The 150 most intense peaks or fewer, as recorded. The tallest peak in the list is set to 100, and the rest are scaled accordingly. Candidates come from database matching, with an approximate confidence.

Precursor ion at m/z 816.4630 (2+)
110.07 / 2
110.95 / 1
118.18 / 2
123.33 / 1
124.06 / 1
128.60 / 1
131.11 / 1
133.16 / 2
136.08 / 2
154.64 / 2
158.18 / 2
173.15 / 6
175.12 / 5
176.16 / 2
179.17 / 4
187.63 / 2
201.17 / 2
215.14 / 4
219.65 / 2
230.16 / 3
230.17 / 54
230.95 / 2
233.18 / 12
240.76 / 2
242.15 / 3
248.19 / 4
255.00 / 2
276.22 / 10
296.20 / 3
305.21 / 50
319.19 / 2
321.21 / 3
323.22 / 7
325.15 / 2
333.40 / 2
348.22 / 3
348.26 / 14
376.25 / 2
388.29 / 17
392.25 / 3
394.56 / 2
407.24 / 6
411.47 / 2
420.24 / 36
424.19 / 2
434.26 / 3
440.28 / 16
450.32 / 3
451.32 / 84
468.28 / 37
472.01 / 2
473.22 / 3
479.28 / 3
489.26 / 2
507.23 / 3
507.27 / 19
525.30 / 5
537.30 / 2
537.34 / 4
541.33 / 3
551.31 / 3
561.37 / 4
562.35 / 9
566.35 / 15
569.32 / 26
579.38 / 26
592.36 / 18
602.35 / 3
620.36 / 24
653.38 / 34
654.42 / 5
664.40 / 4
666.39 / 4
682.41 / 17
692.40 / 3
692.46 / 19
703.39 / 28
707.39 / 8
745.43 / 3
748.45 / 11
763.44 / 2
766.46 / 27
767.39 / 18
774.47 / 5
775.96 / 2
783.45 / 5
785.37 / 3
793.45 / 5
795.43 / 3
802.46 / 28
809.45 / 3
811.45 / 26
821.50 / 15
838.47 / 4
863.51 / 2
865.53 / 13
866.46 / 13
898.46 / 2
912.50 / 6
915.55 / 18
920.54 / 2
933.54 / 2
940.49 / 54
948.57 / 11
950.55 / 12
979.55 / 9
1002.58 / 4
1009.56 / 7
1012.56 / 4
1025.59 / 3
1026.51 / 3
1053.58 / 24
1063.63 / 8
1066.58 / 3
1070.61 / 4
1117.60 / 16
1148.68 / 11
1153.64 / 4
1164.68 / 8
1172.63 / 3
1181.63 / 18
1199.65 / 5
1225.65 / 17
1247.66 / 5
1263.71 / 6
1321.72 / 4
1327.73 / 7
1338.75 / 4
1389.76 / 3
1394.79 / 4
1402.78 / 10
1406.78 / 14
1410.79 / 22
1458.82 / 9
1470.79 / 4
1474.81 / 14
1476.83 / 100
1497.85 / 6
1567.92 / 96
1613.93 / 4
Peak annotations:
y(1)	451.32
y(2)	566.35
y(3)	653.38
y(4)	766.46
y(5)	865.53
y(6)	1012.56
b(1)	420.24
b(2)	507.27
b(3)	620.36
b(4)	767.39
b(5)	866.46
b(6)	979.55
b(7)	1066.58
y(4)-H2O	748.45
y(6)-CH4SO	948.57
y(8)-CH4SO	1148.68
b(2)-H2O	489.26
b(3)-H2O	602.35
b(4)-CH4SO	703.39
b(5)-CH4SO	802.46
b(6)-CH4SO	915.55
b(7)-CH4SO	1002.58
b(8)-CH4SO	1117.60
a(1)	392.25
a(2)	479.28
a(3)	592.36
a(5)	838.47
tag ion	305.21
ID: [TMTpro]-DSLM[Oxidation]VLSDK[TMTpro] (prob. 99%)
Modified residues: a TMTpro tag on the N-terminus, oxidation on M4 and a TMTpro tag on K9 | Calculated monoisotopic mass: 1630.9097 Da | Precursor error: +1.1 ppm | Intensity explained: 34% | Cleavages seen: 8 of 8 | Protein's organism: Mus musculus | Order not shown by the fragments: none

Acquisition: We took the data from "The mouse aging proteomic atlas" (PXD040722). Taxonomy: Mus musculus. Recorded for this sample: strain: C57BL/6J; genotype: wild type; mixed in run: ages 6, 15, 24 and 30 months. Digestion of the proteins employed trypsin. Acquired on Orbitrap Fusion Lumos.